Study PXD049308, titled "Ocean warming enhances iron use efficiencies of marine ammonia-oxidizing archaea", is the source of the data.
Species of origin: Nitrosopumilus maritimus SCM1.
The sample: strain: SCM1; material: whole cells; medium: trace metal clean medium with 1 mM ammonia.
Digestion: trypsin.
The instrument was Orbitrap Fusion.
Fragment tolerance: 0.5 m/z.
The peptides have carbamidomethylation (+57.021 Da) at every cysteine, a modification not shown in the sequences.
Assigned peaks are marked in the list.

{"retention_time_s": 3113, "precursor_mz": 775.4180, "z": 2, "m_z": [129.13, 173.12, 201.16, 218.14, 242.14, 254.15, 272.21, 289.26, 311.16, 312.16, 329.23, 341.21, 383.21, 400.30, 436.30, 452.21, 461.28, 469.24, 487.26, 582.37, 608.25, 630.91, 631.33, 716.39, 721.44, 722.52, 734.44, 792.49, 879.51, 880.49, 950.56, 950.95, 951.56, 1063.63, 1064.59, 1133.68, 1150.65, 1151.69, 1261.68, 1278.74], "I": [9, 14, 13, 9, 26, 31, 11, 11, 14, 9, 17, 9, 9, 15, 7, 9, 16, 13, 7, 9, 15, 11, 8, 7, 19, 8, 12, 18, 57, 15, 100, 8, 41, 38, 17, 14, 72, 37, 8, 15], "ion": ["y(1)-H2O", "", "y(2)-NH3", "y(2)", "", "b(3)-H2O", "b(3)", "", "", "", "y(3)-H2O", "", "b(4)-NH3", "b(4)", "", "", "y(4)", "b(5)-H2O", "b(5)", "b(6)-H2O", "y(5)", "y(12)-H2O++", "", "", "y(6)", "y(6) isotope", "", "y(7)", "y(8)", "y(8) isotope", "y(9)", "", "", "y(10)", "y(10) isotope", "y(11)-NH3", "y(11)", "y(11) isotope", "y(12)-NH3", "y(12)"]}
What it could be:
* ASLQSIASALFNEAK: 0.99
Mass error: +4.3 ppm
Cleavages seen: 10 of 14
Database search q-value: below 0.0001
Source protein: NFACT RNA-binding domain-containing protein (Nmar_0055, A9A546)
Position in protein: 374-388
Protein's organism: Nitrosopumilus maritimus
Residues whose order the peaks leave open: A1-L3, N12-E13, A14-K15